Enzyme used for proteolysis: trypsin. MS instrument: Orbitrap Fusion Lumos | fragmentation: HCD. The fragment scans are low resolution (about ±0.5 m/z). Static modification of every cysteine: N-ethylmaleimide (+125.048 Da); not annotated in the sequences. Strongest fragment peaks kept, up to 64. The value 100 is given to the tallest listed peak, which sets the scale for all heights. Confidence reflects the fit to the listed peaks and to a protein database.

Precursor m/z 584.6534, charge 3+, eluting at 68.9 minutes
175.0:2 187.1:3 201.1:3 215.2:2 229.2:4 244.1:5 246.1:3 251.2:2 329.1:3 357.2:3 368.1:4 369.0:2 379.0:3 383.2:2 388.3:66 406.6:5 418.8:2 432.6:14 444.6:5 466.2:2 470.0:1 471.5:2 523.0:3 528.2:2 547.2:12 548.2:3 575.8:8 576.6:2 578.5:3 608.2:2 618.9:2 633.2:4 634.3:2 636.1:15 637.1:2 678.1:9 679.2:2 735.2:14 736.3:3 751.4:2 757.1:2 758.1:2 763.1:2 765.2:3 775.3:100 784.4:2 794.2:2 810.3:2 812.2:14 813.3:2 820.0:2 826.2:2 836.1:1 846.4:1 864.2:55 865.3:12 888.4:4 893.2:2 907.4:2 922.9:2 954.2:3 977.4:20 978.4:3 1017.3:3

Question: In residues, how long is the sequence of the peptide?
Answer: Its length is 16 residues.

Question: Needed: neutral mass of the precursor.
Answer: Applying (m/z − 1.00728) × 3 yields 1750.938 Da.

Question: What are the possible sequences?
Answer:
1. IHNTGLVEIPMGTTLR, 99%

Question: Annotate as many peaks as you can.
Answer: 368.1 -> b(7)++ | 388.3 -> y(7)++ | 432.6 -> b(8)++ | 444.6 -> y(8)++ | 523.0 -> b(5) | 547.2 -> y(5) | 548.2 -> y(5) isotope | 636.1 -> b(6) | 637.1 -> b(6) isotope | 678.1 -> y(6) | 679.2 -> y(6) isotope | 735.2 -> b(7) | 736.3 -> b(7) isotope | 775.3 -> y(7) | 864.2 -> b(8) | 865.3 -> b(8) isotope | 888.4 -> y(8) | 977.4 -> b(9) | 978.4 -> b(9) isotope | 1017.3 -> y(9)

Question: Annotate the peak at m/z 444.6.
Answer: mz=444.6; ion=y(8)++; description=the last 8 residues (IPMGTTLR), charge 2+

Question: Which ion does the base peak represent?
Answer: Ion y(7) is the peak at m/z 775.3: the last 7 residues (PMGTTLR), charge 1+.

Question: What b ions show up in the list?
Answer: b5, b6, b7, b8 and b9.